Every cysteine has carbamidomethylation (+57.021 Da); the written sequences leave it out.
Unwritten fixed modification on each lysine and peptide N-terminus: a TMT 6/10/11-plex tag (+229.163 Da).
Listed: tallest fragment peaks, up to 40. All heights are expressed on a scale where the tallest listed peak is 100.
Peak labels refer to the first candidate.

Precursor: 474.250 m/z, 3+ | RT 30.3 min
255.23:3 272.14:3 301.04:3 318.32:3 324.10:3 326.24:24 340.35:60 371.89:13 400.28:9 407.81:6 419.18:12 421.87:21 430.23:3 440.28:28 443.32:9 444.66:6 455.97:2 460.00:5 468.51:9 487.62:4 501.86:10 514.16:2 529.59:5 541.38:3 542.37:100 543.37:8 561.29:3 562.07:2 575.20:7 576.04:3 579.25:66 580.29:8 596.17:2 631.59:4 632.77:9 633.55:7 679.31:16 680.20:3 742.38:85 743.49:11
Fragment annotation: 272.14 y2, 340.35 b5²⁺, 371.89 y5²⁺, 400.28 b2, 419.18 y3, 421.87 b6²⁺, 440.28 y6²⁺, 443.32 a3, 468.51 prec-H2O³⁺, 501.86 b7²⁺, 542.37 b4, 543.37 b4 13C, 561.29 y4-H2O, 575.20 b8²⁺, 579.25 y4, 580.29 y4 13C, 679.31 b5, 680.20 b5 13C, 742.38 y5, 743.49 y5 13C
Proposed sequence: GLAAHYCFPR, firm
Modified residues: only the fixed ones | Formula: C62[13C]4H98N17[15N]O15S | Theoretical neutral mass: 1419.7284 Da | Share of listed intensity explained: 83% | Backbone bonds with an ion: 6 of 9 | Protein: AP-3 complex subunit beta-1 (Ap3b1, Q9Z1T1) | Order not fixed by the main ion series: G1-L2, P9-R10

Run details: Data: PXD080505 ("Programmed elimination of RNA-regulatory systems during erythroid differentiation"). Species in the dataset: Homo sapiens and Mus musculus. Sample details: material: sorted blood reticulocytes; method: TMT multiplexed, SPS-MS3 with FAIMS; fraction: BPRP fraction 11. Proteolysis was carried out with trypsin. Fragmentation method: CID. Low-resolution MS/MS; allow 0.5 m/z on fragment masses.